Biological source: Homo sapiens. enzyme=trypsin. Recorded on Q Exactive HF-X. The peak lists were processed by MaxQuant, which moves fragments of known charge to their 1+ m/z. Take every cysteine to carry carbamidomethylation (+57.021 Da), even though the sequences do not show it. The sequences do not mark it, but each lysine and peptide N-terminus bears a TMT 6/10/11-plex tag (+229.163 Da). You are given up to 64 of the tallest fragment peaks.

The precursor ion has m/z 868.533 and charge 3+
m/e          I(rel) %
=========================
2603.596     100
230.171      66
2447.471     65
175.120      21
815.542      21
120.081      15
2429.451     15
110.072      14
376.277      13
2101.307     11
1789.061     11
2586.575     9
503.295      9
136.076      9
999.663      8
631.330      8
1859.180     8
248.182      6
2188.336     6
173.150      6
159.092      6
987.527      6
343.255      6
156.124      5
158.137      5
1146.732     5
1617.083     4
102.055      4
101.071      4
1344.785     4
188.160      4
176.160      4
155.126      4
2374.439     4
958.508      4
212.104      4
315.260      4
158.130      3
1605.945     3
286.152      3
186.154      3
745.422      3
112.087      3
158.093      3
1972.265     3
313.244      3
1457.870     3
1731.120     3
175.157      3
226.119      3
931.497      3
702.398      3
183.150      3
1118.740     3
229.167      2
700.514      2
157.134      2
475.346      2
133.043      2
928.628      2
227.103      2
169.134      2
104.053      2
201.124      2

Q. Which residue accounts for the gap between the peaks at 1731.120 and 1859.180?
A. Between the peaks lies a gap of 128.060, matching glutamine (Q), for which the residue mass is 128.059.

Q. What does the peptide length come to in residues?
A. 16 residues long.

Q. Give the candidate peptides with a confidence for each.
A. LKDLAFLKNQLESLQR [99%]

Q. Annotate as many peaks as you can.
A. [(175.120, "y1"), (503.295, "y4"), (745.422, "y6"), (987.527, "y8"), (1344.785, "y9"), (1457.870, "y10"), (1789.061, "y13"), (343.255, "b1"), (700.514, "b2"), (815.542, "b3"), (928.628, "b4"), (999.663, "b5"), (1146.732, "b6"), (1617.083, "b8"), (1731.120, "b9"), (1859.180, "b10"), (1972.265, "b11"), (2101.307, "b12"), (2188.336, "b13"), (158.093, "y1-NH3"), (286.152, "y2-NH3"), (315.260, "a1"), (1118.740, "a6"), (2603.596, "precursor"), (101.071, "imm(Q)"), (102.055, "imm(E)"), (112.087, "imm(R-NH3)"), (120.081, "imm(F)"), (230.171, "whole tag")]